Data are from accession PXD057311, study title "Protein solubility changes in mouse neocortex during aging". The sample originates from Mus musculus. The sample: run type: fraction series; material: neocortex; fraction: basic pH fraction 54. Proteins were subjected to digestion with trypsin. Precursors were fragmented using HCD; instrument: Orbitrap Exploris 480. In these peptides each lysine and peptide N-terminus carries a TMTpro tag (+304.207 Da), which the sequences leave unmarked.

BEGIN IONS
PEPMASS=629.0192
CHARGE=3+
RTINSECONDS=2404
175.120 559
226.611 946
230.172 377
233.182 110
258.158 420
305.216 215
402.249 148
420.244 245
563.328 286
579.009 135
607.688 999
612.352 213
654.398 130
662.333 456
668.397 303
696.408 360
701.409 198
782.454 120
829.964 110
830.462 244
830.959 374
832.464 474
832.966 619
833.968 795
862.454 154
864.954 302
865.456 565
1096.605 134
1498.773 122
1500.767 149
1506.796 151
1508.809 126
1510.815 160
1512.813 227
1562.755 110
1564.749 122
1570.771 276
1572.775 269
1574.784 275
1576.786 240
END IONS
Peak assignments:
175.12  y1+ +R
420.24  b1+ +D
563.33  b5++
668.40  b7++ +PI
782.45  b9++ +VE
258.16  y2-CH4SO+
696.41  y6-CH4SO+
607.69  prec-CH4SO+++
305.22  tag ion
Possible peptides:
1) DGSKEPIVEM(ox)R - 0.90
Modifications: oxidation on M10 | Theoretical neutral mass: 1884.0272 Da | Precursor mass error: +4.5 ppm | Explained intensity: 29% | Protein match: Neural cell adhesion molecule 2 (Ncam2, O35136) | Position in protein: 763-773